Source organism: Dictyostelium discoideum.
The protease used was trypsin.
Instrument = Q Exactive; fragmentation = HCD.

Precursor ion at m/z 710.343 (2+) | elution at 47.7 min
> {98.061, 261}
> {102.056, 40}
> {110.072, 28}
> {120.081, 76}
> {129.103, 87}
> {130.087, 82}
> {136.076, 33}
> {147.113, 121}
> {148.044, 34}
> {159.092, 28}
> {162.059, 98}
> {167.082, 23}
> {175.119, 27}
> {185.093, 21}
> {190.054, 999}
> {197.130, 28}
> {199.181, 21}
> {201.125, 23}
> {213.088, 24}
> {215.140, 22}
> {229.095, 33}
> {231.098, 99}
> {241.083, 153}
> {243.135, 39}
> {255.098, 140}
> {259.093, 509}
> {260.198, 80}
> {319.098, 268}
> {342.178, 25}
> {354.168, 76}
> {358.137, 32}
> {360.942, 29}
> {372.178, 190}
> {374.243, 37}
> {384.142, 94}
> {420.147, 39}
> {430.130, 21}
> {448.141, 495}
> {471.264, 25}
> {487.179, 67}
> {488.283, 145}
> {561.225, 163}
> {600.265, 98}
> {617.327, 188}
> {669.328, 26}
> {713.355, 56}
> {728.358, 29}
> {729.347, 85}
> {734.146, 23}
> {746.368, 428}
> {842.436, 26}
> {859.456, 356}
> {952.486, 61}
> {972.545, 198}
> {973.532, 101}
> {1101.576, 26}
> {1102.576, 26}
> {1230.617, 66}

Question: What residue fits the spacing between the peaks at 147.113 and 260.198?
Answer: The spacing of 113.085 matches leucine or isoleucine (L/I), whose residue mass is 113.084.

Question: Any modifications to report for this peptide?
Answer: Yes. To be listed: acetylation on the N-terminus and oxidation on M1.

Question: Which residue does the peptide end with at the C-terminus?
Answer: K, that is, lysine.

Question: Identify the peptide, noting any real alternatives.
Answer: (+42.01)-M(+15.99)EELIEENNIK, almost certain

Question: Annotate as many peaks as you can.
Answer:
b1: 190.054
int. EE: 259.093
b3: 448.141
y6: 746.368
y7: 859.456
b2: 319.098
y8: 972.545
int. EEL: 372.178
y5: 617.327
b4: 561.225
int. EE-H2O: 241.083
y4: 488.283
b2-CH4SO: 255.098
y1: 147.113
int. EE-CO: 231.098
a1: 162.059
b3-CH4SO: 384.142
y1-H2O: 129.103
y6-NH3: 729.347
y1-NH3: 130.087
y2: 260.198
int. EEL-H2O: 354.168
int. EENN: 487.179
y10: 1230.617
immonium E: 102.056
a3: 420.147
int. EL: 243.135
y3: 374.243
int. NN: 229.095
int. ENN: 358.137
y6-H2O: 728.358
y7-NH3: 842.436
y9 M+1: 1102.576
y9: 1101.576
y4-NH3: 471.264
int. NNI: 342.178
int. EL-CO: 215.140
b3-H2O: 430.130

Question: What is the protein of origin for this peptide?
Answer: Probable pyridoxal 5'-phosphate synthase subunit pdx2 (pdx2, Q54J48), residues 1 to 11.

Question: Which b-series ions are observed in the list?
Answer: b1, b2, b3 and b4.

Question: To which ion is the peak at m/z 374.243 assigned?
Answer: The peak at m/z 374.243 comes from y3, that is, the last 3 residues (NIK), charge 1+.